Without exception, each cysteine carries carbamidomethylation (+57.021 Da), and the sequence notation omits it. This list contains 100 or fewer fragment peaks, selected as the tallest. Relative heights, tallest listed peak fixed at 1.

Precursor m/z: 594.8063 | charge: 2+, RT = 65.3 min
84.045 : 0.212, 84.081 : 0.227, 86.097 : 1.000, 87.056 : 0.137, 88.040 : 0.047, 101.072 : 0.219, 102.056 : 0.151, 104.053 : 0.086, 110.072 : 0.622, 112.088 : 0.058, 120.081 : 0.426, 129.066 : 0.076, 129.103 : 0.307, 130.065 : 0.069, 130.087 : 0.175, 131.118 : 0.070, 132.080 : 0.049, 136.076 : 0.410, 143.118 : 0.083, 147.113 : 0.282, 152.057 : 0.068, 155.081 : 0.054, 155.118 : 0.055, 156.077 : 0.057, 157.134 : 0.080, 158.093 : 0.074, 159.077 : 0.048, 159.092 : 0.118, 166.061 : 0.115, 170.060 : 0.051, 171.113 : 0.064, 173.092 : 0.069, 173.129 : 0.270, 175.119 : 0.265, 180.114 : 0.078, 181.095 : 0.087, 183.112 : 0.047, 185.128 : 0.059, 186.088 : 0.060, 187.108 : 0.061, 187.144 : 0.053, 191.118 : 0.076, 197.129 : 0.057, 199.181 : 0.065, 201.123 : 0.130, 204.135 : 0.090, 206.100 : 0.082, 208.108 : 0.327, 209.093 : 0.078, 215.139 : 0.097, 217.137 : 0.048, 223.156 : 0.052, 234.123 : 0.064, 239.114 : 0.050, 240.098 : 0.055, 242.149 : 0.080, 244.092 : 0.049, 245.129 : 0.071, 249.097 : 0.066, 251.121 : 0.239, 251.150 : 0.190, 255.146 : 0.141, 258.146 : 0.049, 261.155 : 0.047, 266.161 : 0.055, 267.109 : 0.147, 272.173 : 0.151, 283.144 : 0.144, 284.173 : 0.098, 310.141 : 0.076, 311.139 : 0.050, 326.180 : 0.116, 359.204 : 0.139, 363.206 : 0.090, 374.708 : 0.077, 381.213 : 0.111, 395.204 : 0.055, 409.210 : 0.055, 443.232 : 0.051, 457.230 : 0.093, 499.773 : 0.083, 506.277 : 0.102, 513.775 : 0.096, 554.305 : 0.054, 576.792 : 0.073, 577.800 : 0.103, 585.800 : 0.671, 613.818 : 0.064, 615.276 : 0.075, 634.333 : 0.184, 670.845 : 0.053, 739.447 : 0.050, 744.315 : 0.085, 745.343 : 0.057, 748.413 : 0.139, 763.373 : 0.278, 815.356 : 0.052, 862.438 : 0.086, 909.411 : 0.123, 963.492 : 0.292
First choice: QPTVEQFSPR (0.99)
Mods: none; Formula: C52H81N15O17; Theoretical neutral mass: 1187.5935 Da; Mass error: +3.8 ppm; Explained intensity: 31%; Precursor neutral mass: 1187.598 Da
Annotation:
| m/z | ion |
|---|---|
| 585.800 | parent-H2O(2+) |
| 120.081 | imm(F) |
| 208.108 | b2-H2O |
| 963.492 | y8 |
| 763.373 | y6 |
| 175.119 | y1 |
| 101.072 | a1 |
| 84.045 | imm(E-H2O) |
| 634.333 | y5 |
| 102.056 | imm(E) |
| 272.173 | y2 |
| 255.146 | y2-NH3 |
| 359.204 | y3 |
| 506.277 | y4 |
| 862.438 | y7 |
| 209.093 | b2-NH3 |
| 310.141 | b3-NH3 |
| 158.093 | y1-NH3 |
| 112.088 | imm(R-NH3) |
| 409.210 | b4-NH3 |

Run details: Species in the dataset: Caenorhabditis elegans and Homo sapiens. Proteins were subjected to digestion with trypsin. Acquisition details: instrument Q Exactive HF, fragmentation HCD.